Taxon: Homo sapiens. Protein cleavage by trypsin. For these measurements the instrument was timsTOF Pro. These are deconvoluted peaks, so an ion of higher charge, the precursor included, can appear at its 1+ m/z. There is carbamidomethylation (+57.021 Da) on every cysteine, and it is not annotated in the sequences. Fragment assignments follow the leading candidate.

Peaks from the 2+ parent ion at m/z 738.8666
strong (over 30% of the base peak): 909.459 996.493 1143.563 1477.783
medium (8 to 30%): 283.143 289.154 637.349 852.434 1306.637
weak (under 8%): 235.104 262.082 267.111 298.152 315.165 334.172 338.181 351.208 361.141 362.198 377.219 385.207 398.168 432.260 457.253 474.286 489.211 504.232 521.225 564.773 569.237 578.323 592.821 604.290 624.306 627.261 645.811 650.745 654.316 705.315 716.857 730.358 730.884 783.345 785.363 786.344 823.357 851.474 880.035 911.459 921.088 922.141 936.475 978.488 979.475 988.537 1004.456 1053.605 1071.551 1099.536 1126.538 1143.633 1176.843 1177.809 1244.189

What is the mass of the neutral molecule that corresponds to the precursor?
From (m/z − 1.00728) × 2 we get 1475.719 Da.

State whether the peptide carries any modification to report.
No modification to report.

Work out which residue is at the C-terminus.
R, that is, arginine.

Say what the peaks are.
474.286 -> y_3+ +LWR, 637.349 -> y_4+ +Y, 852.434 -> y_6+ +NT, 909.459 -> y_7+ +G, 996.493 -> y_8+ +S, 1143.563 -> y_9+ +F, 1306.637 -> y_10+ +Y, 334.172 -> b_3+ +GIY, 457.253 -> y_3-NH3+, 978.488 -> y_8-H2O+, 979.475 -> y_8-NH3+, 1126.538 -> y_9-NH3+, 823.357 -> b_8-NH3+, 730.358 -> parent-NH3++

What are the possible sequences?
GIYFSGNTYLWR
Match confidence: confident, 99%
Next best: -